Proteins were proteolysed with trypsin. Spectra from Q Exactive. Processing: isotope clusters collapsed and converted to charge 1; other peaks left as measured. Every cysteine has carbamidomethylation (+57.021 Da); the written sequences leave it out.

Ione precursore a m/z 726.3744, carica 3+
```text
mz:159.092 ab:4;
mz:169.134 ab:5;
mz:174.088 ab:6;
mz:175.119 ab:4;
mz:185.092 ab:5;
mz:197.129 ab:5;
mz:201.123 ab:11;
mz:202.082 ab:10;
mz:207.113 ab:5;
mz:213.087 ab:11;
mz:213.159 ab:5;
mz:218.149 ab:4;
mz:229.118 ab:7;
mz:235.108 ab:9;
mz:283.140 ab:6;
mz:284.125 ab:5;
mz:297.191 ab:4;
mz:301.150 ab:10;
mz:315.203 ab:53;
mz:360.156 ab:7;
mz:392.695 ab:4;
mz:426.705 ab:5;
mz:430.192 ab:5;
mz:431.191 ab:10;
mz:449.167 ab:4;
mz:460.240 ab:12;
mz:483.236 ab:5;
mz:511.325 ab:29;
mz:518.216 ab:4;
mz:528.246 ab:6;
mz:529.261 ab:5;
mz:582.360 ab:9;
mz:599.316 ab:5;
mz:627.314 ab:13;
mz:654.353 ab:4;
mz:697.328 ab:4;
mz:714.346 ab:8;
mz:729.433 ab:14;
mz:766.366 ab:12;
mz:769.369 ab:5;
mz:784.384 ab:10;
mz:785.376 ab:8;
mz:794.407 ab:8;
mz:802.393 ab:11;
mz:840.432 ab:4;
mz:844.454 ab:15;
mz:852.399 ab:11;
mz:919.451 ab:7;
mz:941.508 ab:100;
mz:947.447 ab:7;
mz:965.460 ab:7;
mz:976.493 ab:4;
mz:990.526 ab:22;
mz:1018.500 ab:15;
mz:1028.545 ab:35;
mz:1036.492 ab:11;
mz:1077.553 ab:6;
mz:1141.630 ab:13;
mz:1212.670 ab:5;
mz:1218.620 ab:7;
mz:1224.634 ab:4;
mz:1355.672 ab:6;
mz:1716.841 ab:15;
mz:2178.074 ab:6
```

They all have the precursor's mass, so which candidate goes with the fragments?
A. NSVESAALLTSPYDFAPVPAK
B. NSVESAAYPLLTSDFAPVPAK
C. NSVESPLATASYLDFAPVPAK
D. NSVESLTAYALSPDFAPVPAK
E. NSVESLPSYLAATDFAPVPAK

Answer: D
Tally of matched b and y ions: 9 for A, 9 for B, 9 for C, 16 for D and 9 for E.

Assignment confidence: high, 99%
Fragment annotation: y2+ at 218.149, y3+ at 315.203, y5+ at 511.325, y6+ at 582.360, y7+ at 729.433, y8+ at 844.454, y9+ at 941.508, y10+ at 1028.545, y11+ at 1141.630, y12+ at 1212.670, b2+ at 202.082, b3+ at 301.150, b4+ at 430.192, b8+ at 802.393, b9+ at 965.460, b10+ at 1036.492, y2-NH3+ at 201.123, y3-H2O+ at 297.191, b3-H2O+ at 283.140, b3-NH3+ at 284.125, b8-H2O+ at 784.384, b8-NH3+ at 785.376, b9-H2O+ at 947.447, a2+ at 174.088, internal PV-CO at 169.134, internal SP at 185.092, internal PV at 197.129, internal AY-CO at 207.113, internal PD at 213.087, internal VE at 229.118, internal AY at 235.108, internal PDF at 360.156, internal PDFA at 431.191, internal PDFAP at 528.246, internal PDFAPV at 627.314